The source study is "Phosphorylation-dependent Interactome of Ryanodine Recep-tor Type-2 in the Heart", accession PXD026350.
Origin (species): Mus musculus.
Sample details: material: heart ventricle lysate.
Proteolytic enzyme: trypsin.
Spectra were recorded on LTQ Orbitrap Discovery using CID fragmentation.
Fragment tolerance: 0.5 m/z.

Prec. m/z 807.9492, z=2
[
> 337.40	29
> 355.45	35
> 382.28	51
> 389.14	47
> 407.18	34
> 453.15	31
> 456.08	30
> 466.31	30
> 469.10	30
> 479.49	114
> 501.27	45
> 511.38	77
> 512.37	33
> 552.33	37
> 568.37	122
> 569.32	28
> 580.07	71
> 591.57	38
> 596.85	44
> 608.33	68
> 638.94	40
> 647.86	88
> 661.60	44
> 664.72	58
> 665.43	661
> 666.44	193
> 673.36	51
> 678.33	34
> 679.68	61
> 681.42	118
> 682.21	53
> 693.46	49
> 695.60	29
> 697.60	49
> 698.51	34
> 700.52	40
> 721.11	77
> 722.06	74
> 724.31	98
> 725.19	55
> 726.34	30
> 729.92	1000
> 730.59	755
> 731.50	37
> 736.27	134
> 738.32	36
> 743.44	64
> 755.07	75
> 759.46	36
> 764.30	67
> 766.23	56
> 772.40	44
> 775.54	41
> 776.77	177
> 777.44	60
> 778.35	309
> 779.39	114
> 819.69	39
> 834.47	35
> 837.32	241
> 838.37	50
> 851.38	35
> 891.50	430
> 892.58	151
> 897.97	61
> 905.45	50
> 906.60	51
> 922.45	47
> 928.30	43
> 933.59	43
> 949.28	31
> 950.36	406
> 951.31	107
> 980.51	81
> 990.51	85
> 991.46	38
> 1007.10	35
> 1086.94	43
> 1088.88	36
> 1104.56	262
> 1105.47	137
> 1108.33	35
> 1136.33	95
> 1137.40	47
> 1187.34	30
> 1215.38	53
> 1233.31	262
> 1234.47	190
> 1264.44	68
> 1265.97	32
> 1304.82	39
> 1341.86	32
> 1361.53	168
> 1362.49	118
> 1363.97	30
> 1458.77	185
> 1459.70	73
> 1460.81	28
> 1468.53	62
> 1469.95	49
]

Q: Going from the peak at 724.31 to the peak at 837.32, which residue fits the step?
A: Observed difference: 113.01. Matching residue: leucine or isoleucine (L/I). Residue mass: 113.08.

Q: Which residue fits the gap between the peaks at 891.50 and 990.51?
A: It works out to 99.01, which fits valine (V) (residue mass 99.07).

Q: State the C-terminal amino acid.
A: Lysine [K].

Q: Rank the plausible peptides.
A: [Carbamidomethyl]-VPKENVLIGEGAGFK
Match confidence: fairly high

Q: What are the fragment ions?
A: y14(2+) (729.92) | y7 (665.43) | y9 (891.50) | b8 (950.36) | y8 (778.35) | y11 (1104.56) | y12 (1233.31) | b7 (837.32) | y7 M+1 (666.44) | y12 M+1 (1234.47) | y14 (1458.77) | y13 (1361.53) | y9 M+1 (892.58) | y11 M+1 (1105.47) | y13 M+1 (1362.49) | y13(2+) (681.42) | y8 M+1 (779.39) | y5 (479.49) | b8 M+1 (951.31) | b6 (724.31) | b10 (1136.33) | y10 (990.51) | b4 (511.38) | y14 M+1 (1459.70) | b6 M+1 (725.19) | b3 (382.28) | b7 M+1 (838.37) | b10 M+1 (1137.40) | y10 M+1 (991.46) | b4 M+1 (512.37)

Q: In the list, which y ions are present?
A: y5, y7, y8, y9, y10, y11, y12, y13 and y14.

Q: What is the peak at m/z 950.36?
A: The ion b8 accounts for m/z 950.36: the first 8 residues (VPKENVLI), charge 1+.

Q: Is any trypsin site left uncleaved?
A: missed=1; after K3.

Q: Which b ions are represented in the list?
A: b3, b4, b6, b7, b8 and b10.